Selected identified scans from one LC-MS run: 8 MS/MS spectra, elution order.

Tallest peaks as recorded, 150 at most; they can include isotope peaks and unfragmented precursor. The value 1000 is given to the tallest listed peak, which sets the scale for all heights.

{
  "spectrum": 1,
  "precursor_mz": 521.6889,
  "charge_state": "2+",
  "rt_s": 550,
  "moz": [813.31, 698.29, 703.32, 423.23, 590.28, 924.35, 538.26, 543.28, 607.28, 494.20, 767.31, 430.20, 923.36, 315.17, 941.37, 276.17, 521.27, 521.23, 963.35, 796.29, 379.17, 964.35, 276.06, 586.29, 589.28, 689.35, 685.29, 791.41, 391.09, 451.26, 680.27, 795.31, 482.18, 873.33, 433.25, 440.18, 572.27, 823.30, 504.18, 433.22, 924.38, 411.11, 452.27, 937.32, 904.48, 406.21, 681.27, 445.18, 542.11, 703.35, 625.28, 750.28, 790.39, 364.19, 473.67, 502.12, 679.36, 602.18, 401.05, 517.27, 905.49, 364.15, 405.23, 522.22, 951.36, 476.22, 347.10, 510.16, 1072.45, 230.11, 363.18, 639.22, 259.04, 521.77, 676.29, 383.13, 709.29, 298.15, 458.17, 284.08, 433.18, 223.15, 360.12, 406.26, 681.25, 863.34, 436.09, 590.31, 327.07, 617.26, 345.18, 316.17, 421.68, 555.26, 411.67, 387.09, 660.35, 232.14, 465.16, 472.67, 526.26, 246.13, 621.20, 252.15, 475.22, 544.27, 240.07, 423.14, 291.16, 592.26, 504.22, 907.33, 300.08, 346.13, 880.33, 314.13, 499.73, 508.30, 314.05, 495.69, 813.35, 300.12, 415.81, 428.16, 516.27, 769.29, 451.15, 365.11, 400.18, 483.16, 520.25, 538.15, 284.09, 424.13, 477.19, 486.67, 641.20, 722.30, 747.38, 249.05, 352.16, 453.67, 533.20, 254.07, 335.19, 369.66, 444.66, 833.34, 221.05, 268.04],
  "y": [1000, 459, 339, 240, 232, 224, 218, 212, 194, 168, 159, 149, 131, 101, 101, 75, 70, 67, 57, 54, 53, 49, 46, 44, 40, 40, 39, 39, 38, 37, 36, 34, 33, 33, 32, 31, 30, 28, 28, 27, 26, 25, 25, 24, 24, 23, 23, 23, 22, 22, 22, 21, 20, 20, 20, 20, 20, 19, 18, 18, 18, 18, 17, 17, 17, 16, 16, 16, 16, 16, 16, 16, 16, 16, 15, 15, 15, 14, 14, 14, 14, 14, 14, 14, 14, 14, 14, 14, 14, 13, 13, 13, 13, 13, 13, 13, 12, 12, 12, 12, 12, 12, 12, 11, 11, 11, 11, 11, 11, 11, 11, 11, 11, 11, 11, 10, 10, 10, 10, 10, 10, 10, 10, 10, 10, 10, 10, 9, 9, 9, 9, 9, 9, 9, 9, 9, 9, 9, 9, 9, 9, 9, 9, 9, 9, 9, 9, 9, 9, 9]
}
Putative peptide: DC(+57.02)C(+57.02)LDGM(+15.99)R 90%
Calculated mass: 1041.3678 Da
Explained intensity: 23%
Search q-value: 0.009
Observed mass: 1041.363 Da
Interpreted peaks: 379.17: y3, 494.20: y4, 607.28: y5, 767.31: y6, 276.06: b2, 436.09: b3, 315.17: y3-CH4SO, 430.20: y4-CH4SO, 543.28: y5-CH4SO, 703.32: y6-CH4SO, 750.28: y6-NH3, 863.34: y7-CH4SO
Probably mixed in: TQDC(+57.02)DFTR, charge 2, m/z 521.71; its peaks: 230.11: b2, 276.17: y2, 423.23: y3, 538.26: y4, 698.29: y5, 813.31: y6, 941.37: y7

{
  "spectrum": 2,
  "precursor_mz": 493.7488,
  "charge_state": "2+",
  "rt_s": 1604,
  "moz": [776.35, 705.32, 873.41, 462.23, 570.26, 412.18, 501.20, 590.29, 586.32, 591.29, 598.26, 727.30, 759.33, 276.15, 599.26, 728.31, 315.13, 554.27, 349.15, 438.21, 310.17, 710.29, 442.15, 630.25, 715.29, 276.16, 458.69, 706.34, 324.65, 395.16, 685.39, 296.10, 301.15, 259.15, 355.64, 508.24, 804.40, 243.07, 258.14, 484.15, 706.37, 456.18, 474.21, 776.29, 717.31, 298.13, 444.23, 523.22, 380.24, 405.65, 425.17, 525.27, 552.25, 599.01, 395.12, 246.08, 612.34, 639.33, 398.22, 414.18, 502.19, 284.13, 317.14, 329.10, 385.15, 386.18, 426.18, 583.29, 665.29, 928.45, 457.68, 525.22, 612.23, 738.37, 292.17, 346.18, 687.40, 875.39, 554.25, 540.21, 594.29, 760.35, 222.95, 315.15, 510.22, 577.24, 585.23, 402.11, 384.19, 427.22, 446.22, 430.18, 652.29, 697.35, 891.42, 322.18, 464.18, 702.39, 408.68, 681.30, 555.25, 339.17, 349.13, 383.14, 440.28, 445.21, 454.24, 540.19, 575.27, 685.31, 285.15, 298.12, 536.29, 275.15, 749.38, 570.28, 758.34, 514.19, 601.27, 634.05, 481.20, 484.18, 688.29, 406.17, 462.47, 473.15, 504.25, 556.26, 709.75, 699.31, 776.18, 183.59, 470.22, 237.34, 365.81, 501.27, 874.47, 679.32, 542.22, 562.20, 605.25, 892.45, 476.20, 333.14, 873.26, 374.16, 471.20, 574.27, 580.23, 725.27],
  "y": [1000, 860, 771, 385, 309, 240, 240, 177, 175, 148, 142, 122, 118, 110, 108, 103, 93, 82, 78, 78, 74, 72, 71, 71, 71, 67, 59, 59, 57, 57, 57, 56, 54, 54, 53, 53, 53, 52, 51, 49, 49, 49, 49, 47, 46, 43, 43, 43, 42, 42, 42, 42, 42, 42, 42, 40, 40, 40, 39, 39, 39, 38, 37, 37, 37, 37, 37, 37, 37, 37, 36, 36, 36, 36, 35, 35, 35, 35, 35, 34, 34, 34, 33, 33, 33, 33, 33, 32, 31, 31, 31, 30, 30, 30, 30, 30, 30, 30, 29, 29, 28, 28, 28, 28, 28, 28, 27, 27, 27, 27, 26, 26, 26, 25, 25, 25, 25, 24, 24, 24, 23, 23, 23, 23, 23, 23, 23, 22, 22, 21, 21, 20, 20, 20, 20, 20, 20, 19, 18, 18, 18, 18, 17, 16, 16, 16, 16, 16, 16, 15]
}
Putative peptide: LPADQWEK 99%
Calculated mass: 985.4869 Da
Explained intensity: 45%
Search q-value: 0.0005
Observed mass: 985.483 Da
Interpreted peaks: 276.16: y2, 462.23: y3, 590.29: y4, 705.32: y5, 776.35: y6, 873.41: y7, 525.27: b5, 258.14: y2-H2O, 444.23: y3-H2O, 445.21: y3-NH3, 688.29: y5-NH3, 758.34: y6-H2O, 759.33: y6-NH3, 508.24: b5-NH3, 315.13: internal ADQ, 315.15: internal QW, 412.18: internal PADQ, 598.26: internal PADQW, 727.30: internal PADQWE, 599.26: internal PADQW+i, 728.31: internal PADQWE+i

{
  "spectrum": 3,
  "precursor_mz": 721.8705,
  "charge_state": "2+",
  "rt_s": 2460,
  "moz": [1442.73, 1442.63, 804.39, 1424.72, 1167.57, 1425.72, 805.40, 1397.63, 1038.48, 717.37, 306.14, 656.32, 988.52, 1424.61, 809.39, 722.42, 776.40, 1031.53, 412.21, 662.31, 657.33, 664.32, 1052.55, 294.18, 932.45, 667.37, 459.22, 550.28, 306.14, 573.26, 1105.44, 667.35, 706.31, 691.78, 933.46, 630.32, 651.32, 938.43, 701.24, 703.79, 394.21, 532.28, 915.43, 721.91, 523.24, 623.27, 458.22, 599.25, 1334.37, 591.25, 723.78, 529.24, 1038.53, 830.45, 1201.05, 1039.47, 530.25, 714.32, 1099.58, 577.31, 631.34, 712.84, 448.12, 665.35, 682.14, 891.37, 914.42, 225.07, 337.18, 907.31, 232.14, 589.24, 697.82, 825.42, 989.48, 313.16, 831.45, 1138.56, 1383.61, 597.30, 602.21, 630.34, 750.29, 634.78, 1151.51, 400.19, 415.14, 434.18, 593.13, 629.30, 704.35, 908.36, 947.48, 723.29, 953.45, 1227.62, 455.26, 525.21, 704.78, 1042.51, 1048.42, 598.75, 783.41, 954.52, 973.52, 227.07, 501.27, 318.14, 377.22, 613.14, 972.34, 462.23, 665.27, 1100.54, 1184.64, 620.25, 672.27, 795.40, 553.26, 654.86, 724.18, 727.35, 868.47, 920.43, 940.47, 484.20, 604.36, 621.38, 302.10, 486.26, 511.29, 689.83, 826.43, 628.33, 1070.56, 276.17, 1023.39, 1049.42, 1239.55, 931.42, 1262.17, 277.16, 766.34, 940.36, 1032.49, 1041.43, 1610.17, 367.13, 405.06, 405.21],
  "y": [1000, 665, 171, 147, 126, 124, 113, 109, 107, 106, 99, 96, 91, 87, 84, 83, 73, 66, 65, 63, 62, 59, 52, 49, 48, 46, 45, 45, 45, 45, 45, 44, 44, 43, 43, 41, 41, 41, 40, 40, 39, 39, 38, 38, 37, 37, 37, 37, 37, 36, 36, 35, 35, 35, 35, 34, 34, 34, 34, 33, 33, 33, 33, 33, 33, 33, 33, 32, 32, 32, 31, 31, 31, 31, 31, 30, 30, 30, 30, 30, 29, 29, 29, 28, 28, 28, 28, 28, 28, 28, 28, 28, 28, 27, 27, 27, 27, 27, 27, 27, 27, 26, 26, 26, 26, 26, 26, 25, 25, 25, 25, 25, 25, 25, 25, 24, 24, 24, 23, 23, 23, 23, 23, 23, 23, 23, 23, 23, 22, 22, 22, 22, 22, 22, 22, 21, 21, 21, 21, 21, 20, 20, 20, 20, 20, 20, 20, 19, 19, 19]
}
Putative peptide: IYQTKM(+15.99)RTETR 90%
Calculated mass: 1441.7347 Da
Explained intensity: 19%
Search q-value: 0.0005
Observed mass: 1441.726 Da
Interpreted peaks: 276.17: y2, 809.39: y6, 405.21: b3, 1038.53: b8, 1167.57: b9, 656.32: y10-H2O(2+), 377.22: a3, 1442.73: p

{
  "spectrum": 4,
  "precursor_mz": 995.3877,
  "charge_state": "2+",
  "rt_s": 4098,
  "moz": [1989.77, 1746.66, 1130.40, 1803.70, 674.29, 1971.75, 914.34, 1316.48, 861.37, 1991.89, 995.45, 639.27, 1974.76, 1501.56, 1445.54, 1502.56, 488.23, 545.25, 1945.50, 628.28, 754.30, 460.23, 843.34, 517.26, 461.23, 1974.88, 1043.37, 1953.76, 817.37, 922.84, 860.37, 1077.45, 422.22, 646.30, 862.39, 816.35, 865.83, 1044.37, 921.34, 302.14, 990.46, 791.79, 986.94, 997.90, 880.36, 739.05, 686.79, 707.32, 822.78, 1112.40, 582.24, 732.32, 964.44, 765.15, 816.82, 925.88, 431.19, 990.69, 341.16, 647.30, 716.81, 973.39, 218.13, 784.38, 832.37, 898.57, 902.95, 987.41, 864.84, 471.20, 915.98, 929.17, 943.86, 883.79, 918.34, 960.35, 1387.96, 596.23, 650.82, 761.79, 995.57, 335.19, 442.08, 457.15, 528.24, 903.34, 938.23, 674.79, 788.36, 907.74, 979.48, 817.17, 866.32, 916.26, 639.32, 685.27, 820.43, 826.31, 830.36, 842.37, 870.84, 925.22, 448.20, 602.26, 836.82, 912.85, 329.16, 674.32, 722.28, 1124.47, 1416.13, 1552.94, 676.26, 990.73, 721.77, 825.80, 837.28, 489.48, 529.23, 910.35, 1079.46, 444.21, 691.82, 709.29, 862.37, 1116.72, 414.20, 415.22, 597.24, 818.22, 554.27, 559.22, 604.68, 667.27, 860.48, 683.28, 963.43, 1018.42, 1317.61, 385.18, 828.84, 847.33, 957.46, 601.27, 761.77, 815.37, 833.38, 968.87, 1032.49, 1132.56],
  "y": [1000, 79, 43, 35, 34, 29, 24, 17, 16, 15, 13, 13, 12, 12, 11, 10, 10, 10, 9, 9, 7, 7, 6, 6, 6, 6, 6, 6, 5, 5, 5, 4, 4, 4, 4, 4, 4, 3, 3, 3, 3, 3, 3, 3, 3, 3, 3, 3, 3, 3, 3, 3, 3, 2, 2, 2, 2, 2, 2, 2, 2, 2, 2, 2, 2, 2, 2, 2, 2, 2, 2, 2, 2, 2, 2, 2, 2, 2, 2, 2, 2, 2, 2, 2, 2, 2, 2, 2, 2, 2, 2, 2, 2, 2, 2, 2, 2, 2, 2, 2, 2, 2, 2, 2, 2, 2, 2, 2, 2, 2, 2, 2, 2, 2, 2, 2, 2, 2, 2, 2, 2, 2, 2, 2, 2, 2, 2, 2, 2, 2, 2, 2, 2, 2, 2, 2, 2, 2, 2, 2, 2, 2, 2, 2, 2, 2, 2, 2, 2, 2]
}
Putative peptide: WGPFGEWSEC(+57.02)DGC(+57.02)SSTK 90%
Calculated mass: 1988.7669 Da
Explained intensity: 78%
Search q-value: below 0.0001
Observed mass: 1988.761 Da
Interpreted peaks: 335.19: y3, 422.22: y4, 582.24: y5, 639.27: y6, 754.30: y7, 914.34: y8, 1043.37: y9, 1130.40: y10, 1316.48: y11, 1445.54: y12, 1746.66: y15, 1803.70: y16, 341.16: b3, 488.23: b4, 545.25: b5, 674.29: b6, 860.37: b7, 1112.40: y10-H2O, 864.84: y15-H2O(2+), 842.37: b7-H2O, 460.23: a4, 517.26: a5, 646.30: a6, 832.37: a7, 1989.77: p, 647.30: a6+i, 833.38: a7+i, 1044.37: y9+i

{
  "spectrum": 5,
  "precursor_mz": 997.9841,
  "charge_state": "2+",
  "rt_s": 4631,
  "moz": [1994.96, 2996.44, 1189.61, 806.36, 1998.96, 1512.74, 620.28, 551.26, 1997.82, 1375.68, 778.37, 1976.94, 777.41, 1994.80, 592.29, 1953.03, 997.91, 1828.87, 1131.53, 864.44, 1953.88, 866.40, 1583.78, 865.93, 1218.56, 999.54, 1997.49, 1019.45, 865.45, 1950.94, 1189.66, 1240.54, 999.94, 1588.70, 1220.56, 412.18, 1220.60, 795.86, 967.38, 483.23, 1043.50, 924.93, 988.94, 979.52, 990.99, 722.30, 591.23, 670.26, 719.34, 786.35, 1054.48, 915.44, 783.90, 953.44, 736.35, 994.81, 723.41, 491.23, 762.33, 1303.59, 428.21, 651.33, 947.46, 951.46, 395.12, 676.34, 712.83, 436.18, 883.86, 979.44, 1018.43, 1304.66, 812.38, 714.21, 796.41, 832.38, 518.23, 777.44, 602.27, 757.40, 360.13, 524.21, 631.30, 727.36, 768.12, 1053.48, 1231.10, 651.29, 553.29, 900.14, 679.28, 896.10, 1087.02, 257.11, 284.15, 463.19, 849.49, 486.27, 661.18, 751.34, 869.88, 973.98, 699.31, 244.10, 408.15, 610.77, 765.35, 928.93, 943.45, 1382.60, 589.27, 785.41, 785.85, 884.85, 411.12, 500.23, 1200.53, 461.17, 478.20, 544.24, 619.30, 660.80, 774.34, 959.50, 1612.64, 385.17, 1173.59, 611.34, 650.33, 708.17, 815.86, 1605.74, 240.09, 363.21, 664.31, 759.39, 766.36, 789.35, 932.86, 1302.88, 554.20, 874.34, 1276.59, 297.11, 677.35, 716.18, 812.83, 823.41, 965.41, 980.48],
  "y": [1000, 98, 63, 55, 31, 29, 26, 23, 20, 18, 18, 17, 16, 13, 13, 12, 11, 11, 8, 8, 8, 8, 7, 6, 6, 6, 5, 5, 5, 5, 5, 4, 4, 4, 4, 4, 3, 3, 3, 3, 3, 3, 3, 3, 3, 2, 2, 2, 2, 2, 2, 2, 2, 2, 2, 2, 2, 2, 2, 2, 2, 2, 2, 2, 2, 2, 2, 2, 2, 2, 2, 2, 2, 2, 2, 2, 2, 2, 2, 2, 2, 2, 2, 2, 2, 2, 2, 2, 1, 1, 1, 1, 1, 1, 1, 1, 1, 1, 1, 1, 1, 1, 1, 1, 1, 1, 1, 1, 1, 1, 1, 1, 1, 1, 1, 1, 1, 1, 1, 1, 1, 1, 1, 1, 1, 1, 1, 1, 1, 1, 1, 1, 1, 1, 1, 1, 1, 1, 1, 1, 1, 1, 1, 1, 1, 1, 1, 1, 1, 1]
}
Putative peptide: TYFAHWPDLSPGSEFIK 90%
Calculated mass: 1993.9574 Da
Explained intensity: 74%
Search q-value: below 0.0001
Observed mass: 1993.954 Da
Interpreted peaks: 777.41: y7, 864.44: y8, 1189.61: y11, 1375.68: y12, 1512.74: y13, 1583.78: y14, 865.93: y15(2+), 947.46: y16(2+), 412.18: b3, 483.23: b4, 620.28: b5, 806.36: b6, 1018.43: b8, 1131.53: b9, 1218.56: b10, 1588.70: b14, 924.93: b16(2+), 602.27: b5-H2O, 1200.53: b10-H2O, 785.85: b14-H2O(2+), 592.29: a5, 778.37: a6, 1994.96: p, 786.35: b14-H2O(2+)+i, 865.45: y8+i

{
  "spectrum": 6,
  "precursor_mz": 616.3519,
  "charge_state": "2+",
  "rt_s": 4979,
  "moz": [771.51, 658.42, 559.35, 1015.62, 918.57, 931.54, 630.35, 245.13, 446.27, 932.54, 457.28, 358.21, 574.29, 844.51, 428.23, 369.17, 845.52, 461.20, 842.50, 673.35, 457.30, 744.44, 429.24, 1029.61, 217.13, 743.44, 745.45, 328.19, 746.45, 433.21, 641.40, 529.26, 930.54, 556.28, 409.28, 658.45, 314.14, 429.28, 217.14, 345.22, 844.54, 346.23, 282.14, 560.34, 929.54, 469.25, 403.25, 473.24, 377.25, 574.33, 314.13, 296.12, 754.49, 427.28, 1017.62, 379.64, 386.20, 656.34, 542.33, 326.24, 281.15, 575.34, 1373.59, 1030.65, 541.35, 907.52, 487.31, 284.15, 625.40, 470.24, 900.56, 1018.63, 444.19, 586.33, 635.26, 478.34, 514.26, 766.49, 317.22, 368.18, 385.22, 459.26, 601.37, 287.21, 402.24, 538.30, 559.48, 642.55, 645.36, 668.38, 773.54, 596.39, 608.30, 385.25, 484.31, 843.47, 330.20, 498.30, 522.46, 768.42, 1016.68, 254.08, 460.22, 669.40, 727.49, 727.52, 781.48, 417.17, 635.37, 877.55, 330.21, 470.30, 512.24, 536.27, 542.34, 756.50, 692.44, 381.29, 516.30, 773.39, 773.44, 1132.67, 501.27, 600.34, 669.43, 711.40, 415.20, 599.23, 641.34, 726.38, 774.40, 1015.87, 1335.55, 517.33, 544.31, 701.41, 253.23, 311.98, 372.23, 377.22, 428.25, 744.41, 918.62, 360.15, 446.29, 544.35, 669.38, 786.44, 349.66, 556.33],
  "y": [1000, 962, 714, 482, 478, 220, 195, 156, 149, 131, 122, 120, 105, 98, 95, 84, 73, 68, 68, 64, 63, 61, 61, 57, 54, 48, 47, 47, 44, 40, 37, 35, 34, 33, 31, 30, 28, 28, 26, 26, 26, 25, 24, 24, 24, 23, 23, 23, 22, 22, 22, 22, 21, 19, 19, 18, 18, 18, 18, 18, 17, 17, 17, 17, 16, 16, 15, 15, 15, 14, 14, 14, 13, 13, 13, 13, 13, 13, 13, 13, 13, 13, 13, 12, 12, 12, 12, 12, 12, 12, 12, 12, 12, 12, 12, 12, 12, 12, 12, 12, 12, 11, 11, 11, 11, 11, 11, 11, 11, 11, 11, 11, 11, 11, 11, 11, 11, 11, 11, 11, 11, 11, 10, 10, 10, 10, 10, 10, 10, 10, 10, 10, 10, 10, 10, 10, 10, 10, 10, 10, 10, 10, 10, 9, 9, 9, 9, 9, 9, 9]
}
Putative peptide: TDPFLVLTLGR 99%
Calculated mass: 1230.6972 Da
Explained intensity: 61%
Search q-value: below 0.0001
Observed mass: 1230.689 Da
Interpreted peaks: 446.27: y4, 559.35: y5, 658.42: y6, 771.51: y7, 918.57: y8, 1015.62: y9, 461.20: b4, 574.29: b5, 673.35: b6, 786.44: b7, 328.19: y3-NH3, 541.35: y5-H2O, 542.33: y5-NH3, 641.40: y6-NH3, 377.25: y7-H2O(2+), 900.56: y8-H2O, 296.12: b3-H2O, 556.28: b5-H2O, 768.42: b7-H2O, 433.21: a4, 645.36: a6, 245.13: internal PF, 358.21: internal PFL, 360.15: internal DPF, 457.28: internal PFLV

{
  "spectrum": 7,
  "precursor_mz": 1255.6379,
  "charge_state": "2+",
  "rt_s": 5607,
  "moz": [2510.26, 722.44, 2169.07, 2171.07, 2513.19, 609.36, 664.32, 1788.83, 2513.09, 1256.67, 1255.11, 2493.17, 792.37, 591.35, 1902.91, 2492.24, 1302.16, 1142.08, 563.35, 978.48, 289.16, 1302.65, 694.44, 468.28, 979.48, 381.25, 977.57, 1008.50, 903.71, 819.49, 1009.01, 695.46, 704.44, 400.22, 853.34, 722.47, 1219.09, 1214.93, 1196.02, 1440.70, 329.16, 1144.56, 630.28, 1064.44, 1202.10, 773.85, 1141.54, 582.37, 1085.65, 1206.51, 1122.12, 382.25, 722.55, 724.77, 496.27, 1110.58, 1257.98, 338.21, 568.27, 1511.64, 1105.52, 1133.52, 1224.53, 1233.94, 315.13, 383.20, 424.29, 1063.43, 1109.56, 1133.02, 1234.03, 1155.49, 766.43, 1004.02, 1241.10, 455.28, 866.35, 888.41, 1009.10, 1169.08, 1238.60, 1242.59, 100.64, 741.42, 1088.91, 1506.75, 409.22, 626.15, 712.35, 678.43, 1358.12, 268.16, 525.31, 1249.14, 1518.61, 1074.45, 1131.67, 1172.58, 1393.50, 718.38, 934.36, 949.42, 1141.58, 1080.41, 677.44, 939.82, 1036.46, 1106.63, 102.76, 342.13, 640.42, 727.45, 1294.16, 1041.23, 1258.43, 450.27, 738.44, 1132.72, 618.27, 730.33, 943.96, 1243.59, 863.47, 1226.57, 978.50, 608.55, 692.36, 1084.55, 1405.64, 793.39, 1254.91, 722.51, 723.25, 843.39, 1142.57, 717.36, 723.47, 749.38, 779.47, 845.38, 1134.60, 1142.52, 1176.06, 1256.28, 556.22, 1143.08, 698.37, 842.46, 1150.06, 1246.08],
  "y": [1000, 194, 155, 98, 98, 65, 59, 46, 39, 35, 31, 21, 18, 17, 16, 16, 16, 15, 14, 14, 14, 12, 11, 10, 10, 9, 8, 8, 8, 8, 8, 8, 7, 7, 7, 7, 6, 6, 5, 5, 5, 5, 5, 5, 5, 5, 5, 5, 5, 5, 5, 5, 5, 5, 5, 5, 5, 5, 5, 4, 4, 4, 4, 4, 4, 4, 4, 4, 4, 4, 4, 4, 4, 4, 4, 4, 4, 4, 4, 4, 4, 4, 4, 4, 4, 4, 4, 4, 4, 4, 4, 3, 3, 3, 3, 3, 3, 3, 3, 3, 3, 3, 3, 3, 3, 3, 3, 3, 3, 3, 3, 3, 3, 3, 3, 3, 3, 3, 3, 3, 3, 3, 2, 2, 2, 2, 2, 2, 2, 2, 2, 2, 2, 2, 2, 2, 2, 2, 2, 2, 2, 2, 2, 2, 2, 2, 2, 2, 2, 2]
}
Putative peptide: IDIPGLIPGTQYTYSVQPMFGGR 90%
Calculated mass: 2509.2675 Da
Explained intensity: 66%
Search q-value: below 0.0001
Observed mass: 2509.261 Da
Interpreted peaks: 289.16: y3, 664.32: y6, 792.37: y7, 978.48: y9, 1141.54: y10, 1242.59: y11, 1405.64: y12, 1788.83: y16, 2169.07: y20, 1141.58: y21(2+), 496.27: b5, 609.36: b6, 722.44: b7, 819.49: b8, 977.57: b10, 591.35: b6-H2O, 704.44: b7-H2O, 468.28: a5, 2510.26: p, 268.16: internal IPG, 381.25: internal IPGL, 382.25: internal IPGL+i, 979.48: y9+i, 1243.59: y11+i

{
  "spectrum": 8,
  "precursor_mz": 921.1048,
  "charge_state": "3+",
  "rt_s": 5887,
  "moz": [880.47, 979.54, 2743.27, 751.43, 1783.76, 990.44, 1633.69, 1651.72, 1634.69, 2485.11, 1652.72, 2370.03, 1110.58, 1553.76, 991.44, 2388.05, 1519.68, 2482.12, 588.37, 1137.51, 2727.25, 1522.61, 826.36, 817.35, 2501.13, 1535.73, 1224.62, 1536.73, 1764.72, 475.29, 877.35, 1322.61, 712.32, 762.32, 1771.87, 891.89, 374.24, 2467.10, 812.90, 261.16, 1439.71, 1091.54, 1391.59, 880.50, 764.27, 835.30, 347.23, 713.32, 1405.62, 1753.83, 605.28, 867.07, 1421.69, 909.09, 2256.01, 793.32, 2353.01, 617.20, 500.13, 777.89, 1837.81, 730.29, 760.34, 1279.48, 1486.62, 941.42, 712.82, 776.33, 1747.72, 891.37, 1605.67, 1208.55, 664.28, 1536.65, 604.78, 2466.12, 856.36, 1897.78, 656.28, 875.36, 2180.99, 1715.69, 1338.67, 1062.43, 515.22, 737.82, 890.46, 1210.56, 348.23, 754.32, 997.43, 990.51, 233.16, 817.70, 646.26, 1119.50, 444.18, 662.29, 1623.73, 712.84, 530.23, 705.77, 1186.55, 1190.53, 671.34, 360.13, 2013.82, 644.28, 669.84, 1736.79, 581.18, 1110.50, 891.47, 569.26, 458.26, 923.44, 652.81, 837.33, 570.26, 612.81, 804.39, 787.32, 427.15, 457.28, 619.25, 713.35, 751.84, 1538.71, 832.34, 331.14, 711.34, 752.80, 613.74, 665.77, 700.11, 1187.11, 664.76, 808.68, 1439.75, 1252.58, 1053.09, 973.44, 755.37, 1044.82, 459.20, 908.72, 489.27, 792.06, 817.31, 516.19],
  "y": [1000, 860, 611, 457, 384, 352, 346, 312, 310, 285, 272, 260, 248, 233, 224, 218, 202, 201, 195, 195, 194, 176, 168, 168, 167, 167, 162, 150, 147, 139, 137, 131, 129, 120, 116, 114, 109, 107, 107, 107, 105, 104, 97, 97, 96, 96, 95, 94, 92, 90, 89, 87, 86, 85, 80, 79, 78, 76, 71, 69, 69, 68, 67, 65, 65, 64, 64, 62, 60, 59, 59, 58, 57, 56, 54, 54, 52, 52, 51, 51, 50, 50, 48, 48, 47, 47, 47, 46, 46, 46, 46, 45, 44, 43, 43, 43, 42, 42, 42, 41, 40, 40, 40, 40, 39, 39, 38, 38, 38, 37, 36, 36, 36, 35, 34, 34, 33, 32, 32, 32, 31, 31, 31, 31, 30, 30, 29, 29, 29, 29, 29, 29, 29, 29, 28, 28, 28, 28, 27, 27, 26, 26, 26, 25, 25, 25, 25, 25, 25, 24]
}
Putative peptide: FLLNGDDDVFANTNNMVEYLQSLK with an M+1 precursor 90%
Calculated mass: 2759.3112 Da
Explained intensity: 43%
Observed mass: 2760.293 Da (M+1 peak)
Interpreted peaks: 347.23: y3, 475.29: y4, 588.37: y5, 751.43: y6, 880.47: y7, 979.54: y8, 1110.58: y9, 1224.62: y10, 612.81: y10(2+), 1338.67: y11, 669.84: y11(2+), 1439.71: y12, 1553.76: y13, 812.90: y14(2+), 1771.87: y15, 261.16: b2, 374.24: b3, 2501.13: b22, 457.28: y4-H2O, 458.26: y4-NH3, 1421.69: y12-H2O, 711.34: y12-H2O(2+), 1535.73: y13-H2O, 804.39: y14-NH3(2+), 1753.83: y15-H2O, 2256.01: y20-NH3, 2370.03: y21-NH3, 2482.12: y22-H2O, 1119.50: b10-NH3, 1190.53: b11-NH3, 1405.62: b13-NH3, 1519.68: b14-NH3, 1633.69: b15-NH3, 1764.72: b16-NH3, 233.16: a2, 459.20: internal NNMV, 348.23: y3+i, 1536.73: y13-H2O+i, 1634.69: b15-NH3+i

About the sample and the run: The proteins underwent trypsin digestion. MS/MS acquired on timsTOF Pro.